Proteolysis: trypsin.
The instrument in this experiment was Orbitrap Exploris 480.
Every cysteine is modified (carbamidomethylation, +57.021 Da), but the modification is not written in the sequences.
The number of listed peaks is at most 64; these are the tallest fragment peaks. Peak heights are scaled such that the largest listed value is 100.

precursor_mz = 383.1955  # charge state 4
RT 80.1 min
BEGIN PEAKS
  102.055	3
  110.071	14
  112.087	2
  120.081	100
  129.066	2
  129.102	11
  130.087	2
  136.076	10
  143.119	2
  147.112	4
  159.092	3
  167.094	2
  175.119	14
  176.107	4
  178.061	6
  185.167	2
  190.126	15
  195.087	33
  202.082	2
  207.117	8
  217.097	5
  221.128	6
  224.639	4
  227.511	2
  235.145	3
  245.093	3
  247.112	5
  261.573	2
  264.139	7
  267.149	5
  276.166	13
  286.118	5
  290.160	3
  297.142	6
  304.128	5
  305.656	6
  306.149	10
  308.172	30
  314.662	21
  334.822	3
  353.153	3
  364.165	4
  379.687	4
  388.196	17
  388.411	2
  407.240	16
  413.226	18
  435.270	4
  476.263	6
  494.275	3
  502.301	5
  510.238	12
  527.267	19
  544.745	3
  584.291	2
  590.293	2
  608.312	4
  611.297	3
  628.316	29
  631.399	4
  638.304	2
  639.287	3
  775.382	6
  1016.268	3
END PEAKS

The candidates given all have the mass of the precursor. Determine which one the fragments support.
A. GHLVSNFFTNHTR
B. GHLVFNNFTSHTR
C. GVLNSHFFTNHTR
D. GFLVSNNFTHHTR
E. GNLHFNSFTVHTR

A
Matched b and y ions per candidate: 15 for A, 7 for B, 11 for C, 4 for D and 4 for E.

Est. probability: 99%
Ion assignments: {"immonium H": 110.071, "immonium R-17": 112.087, "immonium F": 120.081, "a2": 167.094, "y1": 175.119, "b2": 195.087, "internal SN": 202.082, "y3^2+": 207.117, "y4^2+": 264.139, "y2": 276.166, "b3-18": 290.160, "y5-18^2+": 305.656, "y5-17^2+": 306.149, "b3": 308.172, "y5^2+": 314.662, "y6-17^2+": 379.687, "y6^2+": 388.196, "b4": 407.240, "y3": 413.226, "b5-18": 476.263, "b5": 494.275, "y4-17": 510.238, "y4": 527.267, "b6": 608.312, "y5": 628.316, "y6": 775.382}